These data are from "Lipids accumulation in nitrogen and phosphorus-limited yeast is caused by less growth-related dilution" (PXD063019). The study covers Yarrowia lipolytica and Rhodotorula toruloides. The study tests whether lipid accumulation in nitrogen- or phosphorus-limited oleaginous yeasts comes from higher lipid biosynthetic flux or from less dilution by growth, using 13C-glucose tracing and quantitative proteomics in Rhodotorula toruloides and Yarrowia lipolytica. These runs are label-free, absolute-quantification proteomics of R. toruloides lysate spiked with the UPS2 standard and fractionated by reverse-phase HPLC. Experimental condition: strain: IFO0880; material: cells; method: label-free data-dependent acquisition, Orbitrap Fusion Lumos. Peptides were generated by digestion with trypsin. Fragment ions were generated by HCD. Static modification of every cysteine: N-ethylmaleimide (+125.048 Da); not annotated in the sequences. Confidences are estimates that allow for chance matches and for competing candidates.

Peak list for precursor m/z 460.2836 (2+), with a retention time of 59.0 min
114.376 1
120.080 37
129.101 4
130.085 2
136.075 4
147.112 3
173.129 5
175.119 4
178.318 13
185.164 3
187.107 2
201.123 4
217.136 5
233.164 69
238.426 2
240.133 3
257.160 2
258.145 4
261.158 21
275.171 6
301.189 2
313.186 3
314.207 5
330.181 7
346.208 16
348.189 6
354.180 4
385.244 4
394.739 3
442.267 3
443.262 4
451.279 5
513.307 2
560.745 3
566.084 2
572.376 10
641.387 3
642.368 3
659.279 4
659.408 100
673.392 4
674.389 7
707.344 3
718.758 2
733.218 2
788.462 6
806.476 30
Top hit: LFSIIAQK
Posterior probability: 99%
Not ruled out: none in contention
Modified residues: none; Monoisotopic mass: 918.5539 Da; Error: -1.3 ppm; Explained intensity: 82%; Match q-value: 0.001; Order taken from the database: none
Peak assignments: 120.08 imm. F, 129.10 y(1)-H2O+, 130.09 y(1)-NH3+, 147.11 y(1)+, 173.13 int. SI-CO, 201.12 int. SI, 233.16 a(2)+, 257.16 y(2)-H2O+, 258.15 y(2)-NH3+, 261.16 b(2)+, 275.17 y(2)+, 313.19 int. IAQ, 314.21 int. SII, 330.18 b(3)-H2O+, 346.21 y(3)+, 348.19 b(3)+, 385.24 int. SIIA, 394.74 y(7)-H2O++, 442.27 y(4)-NH3+, 443.26 b(4)-H2O+, 451.28 parent-H2O++, 572.38 y(5)+, 659.41 y(6)+, 788.46 y(7)-H2O+, 806.48 y(7)+